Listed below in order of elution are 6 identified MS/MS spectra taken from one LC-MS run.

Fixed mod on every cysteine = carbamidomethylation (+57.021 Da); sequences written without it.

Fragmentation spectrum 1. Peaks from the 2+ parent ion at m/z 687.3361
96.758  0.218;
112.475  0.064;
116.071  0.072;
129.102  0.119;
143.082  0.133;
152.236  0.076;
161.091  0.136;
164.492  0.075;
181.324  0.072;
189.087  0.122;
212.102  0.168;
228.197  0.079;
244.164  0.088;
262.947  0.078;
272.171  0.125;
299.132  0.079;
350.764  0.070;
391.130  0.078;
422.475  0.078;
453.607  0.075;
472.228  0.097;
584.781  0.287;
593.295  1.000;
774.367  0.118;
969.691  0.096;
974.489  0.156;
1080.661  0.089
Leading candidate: STPNSIDDSGKPR (probable)
Mass error: -0.5 ppm | Share of listed intensity explained: 57%
Labelled peaks: 272.171: y2 | 774.367: y7 | 974.489: y9 | 593.295: y11²⁺ | 189.087: b2 | 584.781: y11-NH3²⁺ | 161.091: a2 | 212.102: internal PN | 299.132: internal PNS

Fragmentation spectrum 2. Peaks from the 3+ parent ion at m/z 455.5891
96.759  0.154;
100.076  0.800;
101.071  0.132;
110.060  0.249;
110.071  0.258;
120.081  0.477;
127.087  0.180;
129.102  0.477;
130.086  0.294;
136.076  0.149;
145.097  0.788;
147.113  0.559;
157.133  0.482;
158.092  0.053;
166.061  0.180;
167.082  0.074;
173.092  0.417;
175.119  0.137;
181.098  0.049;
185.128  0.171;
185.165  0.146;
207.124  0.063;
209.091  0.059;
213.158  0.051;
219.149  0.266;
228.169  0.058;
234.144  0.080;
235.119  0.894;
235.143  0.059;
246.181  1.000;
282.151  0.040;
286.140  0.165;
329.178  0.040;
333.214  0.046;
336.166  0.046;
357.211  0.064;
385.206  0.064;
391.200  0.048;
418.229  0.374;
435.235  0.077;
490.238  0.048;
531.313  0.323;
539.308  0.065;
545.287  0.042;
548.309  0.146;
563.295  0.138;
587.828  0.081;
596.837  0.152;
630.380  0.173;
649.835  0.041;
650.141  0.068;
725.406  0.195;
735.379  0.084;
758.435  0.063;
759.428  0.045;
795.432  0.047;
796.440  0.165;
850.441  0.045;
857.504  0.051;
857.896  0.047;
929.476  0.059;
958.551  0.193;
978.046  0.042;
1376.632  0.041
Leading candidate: ATPHTVQVIGDVK (confident)
Mass error: -0.4 ppm | Share of listed intensity explained: 61%
Labelled peaks: 147.113: y1 | 246.181: y2 | 418.229: y4 | 531.313: y5 | 630.380: y6 | 758.435: y7 | 857.504: y8 | 958.551: y9 | 548.309: y10²⁺ | 596.837: y11²⁺ | 173.092: b2 | 735.379: b7 | 129.102: y1-H2O | 130.086: y1-NH3 | 228.169: y2-H2O | 539.308: y10-H2O²⁺ | 587.828: y11-H2O²⁺ | 490.238: b5-H2O | 145.097: a2 | 185.165: internal VI-CO | 207.124: internal PH-CO | 213.158: internal VI | 235.119: internal PH | 286.140: internal IGD | 336.166: internal TPH | 385.206: internal VIGD | 435.235: internal PHTV | 563.295: internal PHTVQ | 101.071: imm(Q) | 110.071: imm(H)

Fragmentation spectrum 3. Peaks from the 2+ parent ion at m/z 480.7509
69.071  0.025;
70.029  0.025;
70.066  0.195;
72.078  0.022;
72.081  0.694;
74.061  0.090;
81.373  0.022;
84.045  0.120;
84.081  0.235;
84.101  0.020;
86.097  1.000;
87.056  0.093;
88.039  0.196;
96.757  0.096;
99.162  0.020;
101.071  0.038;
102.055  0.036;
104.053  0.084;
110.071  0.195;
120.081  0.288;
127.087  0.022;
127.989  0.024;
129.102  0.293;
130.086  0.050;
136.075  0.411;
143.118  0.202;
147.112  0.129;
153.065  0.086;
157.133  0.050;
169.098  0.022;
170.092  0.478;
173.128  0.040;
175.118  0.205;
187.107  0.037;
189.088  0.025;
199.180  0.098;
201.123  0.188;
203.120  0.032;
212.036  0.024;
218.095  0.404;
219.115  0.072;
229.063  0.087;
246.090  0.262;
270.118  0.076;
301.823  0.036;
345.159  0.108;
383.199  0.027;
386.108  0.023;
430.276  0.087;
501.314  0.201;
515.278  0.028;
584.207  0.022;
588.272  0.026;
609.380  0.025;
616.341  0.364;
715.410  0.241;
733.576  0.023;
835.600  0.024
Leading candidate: NMVDAAAIR (confident)
Mass error: +1.5 ppm | Share of listed intensity explained: 50%
Labelled peaks: 175.118: y1 | 430.276: y4 | 501.314: y5 | 616.341: y6 | 715.410: y7 | 246.090: b2 | 345.159: b3 | 229.063: b2-NH3 | 87.056: a1 | 218.095: a2 | 72.081: imm(V) | 86.097: imm(L/I) | 88.039: imm(D) | 104.053: imm(M)

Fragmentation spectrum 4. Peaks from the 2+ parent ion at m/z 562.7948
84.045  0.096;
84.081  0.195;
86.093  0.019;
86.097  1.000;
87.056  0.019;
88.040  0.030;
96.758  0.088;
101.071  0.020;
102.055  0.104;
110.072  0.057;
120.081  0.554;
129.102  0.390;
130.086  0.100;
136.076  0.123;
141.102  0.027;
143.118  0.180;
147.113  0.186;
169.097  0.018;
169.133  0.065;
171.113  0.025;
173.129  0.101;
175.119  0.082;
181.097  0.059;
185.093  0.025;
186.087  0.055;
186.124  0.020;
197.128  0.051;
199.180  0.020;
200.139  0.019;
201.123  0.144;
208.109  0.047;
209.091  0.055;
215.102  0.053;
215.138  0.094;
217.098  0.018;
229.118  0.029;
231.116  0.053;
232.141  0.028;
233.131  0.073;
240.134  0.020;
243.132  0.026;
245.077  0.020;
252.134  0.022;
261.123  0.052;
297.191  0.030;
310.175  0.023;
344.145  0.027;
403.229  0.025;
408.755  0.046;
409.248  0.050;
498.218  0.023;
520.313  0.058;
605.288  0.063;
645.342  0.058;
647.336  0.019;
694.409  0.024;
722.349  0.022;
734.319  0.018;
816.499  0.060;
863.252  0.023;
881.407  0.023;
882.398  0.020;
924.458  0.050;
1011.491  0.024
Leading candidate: ISDDLTAVYK (confident)
Mass error: -0.9 ppm | Share of listed intensity explained: 48%
Labelled peaks: 147.113: y1 | 310.175: y2 | 409.248: y3 | 694.409: y6 | 924.458: y8 | 1011.491: y9 | 201.123: b2 | 129.102: y1-H2O | 130.086: y1-NH3 | 173.129: a2 | 344.145: internal DDL | 84.081: imm(K-NH3) | 86.097: imm(L/I) | 88.040: imm(D) | 136.076: imm(Y)

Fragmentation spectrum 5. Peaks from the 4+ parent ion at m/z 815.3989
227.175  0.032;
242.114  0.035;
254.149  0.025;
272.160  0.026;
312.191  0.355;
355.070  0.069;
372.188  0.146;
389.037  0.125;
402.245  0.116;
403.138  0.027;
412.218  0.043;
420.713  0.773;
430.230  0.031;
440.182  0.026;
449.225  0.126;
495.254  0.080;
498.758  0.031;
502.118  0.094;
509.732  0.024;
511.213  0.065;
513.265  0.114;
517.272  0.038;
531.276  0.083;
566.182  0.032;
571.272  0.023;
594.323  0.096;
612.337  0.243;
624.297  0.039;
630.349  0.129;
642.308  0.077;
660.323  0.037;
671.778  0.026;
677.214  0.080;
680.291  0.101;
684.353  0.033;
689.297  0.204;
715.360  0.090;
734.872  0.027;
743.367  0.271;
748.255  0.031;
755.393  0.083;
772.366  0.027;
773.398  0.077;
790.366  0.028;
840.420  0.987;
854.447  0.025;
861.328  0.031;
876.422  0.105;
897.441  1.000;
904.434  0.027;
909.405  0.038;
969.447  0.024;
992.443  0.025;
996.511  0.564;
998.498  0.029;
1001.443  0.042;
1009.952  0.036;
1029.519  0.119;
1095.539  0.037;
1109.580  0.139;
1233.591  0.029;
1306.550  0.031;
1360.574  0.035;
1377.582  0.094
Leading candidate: VATGTTVCNGGCQAIADTGTTLIVGPPEDVQR (probable)
Mass error: +0.3 ppm | Share of listed intensity explained: 65%
Labelled peaks: 402.245: y3 | 517.272: y4 | 743.367: y6 | 372.188: y6²⁺ | 840.420: y7 | 420.713: y7²⁺ | 897.441: y8 | 449.225: y8²⁺ | 996.511: y9 | 498.758: y9²⁺ | 272.160: b3 | 430.230: b5 | 531.276: b6 | 630.349: b7 | 1306.550: b13 | 1377.582: b14 | 254.149: b3-H2O | 412.218: b5-H2O | 513.265: b6-H2O | 612.337: b7-H2O | 772.366: b8-H2O | 1001.443: b11-NH3 | 227.175: internal LI | 403.138: internal GGCQ

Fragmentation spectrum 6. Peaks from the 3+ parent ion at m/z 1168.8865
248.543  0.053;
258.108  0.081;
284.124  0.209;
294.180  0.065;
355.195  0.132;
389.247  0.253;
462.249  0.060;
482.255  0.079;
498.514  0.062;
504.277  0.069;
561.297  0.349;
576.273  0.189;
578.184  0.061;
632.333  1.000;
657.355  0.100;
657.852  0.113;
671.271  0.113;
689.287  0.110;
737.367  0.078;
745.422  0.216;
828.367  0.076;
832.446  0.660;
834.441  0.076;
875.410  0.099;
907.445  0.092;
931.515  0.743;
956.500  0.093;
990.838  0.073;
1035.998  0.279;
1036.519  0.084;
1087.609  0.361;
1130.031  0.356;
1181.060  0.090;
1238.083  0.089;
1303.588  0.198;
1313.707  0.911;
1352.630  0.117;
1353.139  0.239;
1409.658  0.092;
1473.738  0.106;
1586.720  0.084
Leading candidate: LTPLSYDALDYASGFSSDQCPEGVVSIAGDTLR (probable)
Mass error: -0.7 ppm | Share of listed intensity explained: 64%
Labelled peaks: 389.247: y3 | 504.277: y4 | 561.297: y5 | 632.333: y6 | 745.422: y7 | 832.446: y8 | 931.515: y9 | 1087.609: y11 | 1313.707: y13 | 657.355: y13²⁺ | 1473.738: y14 | 737.367: y14²⁺ | 294.180: b3-H2O | 956.500: b9-H2O | 284.124: internal PEG | 657.852: y13²⁺+i

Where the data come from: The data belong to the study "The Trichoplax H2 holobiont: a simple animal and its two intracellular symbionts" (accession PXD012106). Taxon: Trichoplax sp. H2. The proteins underwent trypsin digestion. Recorded with HCD fragmentation (instrument: Q Exactive).